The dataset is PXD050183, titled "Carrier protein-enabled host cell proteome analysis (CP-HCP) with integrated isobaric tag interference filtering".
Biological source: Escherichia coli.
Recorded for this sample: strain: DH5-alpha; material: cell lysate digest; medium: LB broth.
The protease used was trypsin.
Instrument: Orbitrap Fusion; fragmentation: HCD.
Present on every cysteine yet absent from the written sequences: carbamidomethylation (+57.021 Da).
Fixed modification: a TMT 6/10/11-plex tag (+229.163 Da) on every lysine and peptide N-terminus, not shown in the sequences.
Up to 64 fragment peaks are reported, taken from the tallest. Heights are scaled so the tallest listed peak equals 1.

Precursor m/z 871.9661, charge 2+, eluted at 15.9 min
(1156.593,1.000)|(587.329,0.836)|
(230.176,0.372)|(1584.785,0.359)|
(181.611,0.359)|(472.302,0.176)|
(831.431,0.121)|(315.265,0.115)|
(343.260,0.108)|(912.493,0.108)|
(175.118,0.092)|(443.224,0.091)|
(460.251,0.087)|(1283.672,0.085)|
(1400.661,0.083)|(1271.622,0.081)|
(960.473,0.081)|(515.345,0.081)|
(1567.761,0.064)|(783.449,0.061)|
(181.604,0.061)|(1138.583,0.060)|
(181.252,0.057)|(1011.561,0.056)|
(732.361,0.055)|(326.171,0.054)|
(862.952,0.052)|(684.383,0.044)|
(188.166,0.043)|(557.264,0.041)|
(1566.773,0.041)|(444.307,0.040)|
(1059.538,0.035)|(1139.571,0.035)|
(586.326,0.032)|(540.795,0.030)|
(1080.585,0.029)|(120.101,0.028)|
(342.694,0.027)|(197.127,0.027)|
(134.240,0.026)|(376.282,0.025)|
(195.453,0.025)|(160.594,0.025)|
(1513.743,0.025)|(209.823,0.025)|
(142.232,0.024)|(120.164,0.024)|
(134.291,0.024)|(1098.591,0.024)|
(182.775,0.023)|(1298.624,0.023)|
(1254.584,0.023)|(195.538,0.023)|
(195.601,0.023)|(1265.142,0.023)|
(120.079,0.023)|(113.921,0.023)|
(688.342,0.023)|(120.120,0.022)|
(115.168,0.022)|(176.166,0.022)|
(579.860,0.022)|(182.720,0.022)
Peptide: LEDPVEVSANPSTR
Est. probability: 0.99
Calculated monoisotopic mass: 1741.9049 Da; Share of listed intensity explained: 64%; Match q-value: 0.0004; Observed mass: 1741.918 Da; Cleavage: one end was not made by the enzyme; Residues the ladder does not order: A9-N10, P11-T13
Peaks accounted for: [(175.12, "y1"), (197.13, "internal PV"), (315.27, "a1"), (326.17, "internal PVE"), (343.26, "b1"), (443.22, "y4-17"), (444.31, "a2"), (460.25, "y4"), (472.30, "b2"), (557.26, "y5-17"), (587.33, "b3"), (684.38, "b4"), (732.36, "y7"), (783.45, "b5"), (831.43, "y8"), (862.95, "p-18^2"), (912.49, "b6"), (960.47, "y9"), (1011.56, "b7"), (1059.54, "y10"), (1080.59, "b8-18"), (1098.59, "b8"), (1138.58, "y11-18"), (1139.57, "y11-17"), (1156.59, "y11"), (1254.58, "y12-17"), (1271.62, "y12"), (1283.67, "b10"), (1400.66, "y13")]